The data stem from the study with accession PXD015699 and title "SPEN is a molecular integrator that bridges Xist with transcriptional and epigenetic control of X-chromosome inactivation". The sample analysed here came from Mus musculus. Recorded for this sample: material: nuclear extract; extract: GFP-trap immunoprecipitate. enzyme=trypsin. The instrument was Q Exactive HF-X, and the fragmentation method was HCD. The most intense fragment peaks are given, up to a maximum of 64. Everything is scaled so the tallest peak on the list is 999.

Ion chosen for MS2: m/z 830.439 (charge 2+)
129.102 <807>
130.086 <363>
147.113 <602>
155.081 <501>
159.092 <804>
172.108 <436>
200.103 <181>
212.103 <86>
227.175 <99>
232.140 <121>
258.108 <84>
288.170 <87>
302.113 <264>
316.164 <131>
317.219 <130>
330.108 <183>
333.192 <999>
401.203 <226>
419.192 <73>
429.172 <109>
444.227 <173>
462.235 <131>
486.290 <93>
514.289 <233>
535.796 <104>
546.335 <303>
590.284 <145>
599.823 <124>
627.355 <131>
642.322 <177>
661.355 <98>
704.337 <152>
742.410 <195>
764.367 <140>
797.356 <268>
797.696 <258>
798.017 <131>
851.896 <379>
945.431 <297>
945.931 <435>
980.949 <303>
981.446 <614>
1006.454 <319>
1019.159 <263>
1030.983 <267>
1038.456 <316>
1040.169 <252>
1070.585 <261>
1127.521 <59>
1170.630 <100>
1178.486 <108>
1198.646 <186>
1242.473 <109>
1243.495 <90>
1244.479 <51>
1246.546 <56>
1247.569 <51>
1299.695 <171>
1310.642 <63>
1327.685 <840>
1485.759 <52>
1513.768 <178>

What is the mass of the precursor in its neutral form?
By the relation M = (m/z − 1.00728) × 2, M is 1658.863 Da.

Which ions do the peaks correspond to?
y1-H2O = 129.102, y1-NH3 = 130.086, y1 = 147.113, Imm-W = 159.092, b2 = 227.175, y2-NH3 = 316.164, y2 = 333.192, y3-H2O = 444.227, y3 = 462.235, b9^2 = 535.796, b10^2 = 599.823, y5 = 704.337, b6 = 742.410, b9 = 1070.585, b10 = 1198.646, a11 = 1299.695, b11 = 1327.685, b12 = 1513.768

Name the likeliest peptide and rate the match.
ILERTETLNQEWK
Confidence in the match: near certain
Other candidates: none in contention